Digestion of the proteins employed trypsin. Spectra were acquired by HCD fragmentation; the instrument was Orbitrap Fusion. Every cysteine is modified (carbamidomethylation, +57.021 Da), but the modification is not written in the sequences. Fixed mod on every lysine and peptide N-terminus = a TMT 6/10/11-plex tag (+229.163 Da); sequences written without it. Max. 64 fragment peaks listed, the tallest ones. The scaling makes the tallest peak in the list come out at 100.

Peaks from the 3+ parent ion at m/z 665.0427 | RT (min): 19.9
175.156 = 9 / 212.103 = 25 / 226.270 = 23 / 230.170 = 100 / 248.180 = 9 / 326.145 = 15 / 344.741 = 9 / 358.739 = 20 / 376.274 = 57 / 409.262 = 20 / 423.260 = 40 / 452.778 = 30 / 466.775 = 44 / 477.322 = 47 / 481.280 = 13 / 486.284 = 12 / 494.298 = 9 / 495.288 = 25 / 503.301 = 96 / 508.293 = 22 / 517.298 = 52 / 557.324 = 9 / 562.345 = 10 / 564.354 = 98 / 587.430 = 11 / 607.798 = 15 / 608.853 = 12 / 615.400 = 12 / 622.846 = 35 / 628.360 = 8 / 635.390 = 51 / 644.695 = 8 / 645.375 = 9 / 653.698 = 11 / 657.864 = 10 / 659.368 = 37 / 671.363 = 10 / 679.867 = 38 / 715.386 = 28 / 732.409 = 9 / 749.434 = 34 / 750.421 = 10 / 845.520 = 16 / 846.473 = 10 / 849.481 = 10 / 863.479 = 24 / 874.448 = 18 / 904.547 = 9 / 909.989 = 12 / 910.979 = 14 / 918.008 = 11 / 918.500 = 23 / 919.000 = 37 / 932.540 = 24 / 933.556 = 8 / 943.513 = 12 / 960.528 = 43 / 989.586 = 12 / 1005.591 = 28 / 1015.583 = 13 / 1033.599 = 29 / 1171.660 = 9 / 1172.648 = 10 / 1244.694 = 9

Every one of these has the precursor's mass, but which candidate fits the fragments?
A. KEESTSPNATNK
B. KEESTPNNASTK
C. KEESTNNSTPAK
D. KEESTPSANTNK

Answer: B, KEESTPNNASTK.

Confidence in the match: confident, 99%
Annotated peaks:
212.103	internal PN
230.170	tag ion
326.145	internal PNN
358.739	b_2(2+)
376.274	y_1
423.260	b_3(2+)
466.775	b_4(2+)
477.322	y_2
508.293	b_5-H2O(2+)
517.298	b_5(2+)
564.354	y_3
587.430	b_1
622.846	b_7(2+)
635.390	y_4
659.368	precursor-NH3(3+)
679.867	b_8(2+)
715.386	b_9(2+)
732.409	y_5-NH3
749.434	y_5
863.479	y_6
904.547	a_4
932.540	b_4
960.528	y_7
1005.591	a_5
1015.583	b_5-H2O
1033.599	b_5
1244.694	b_7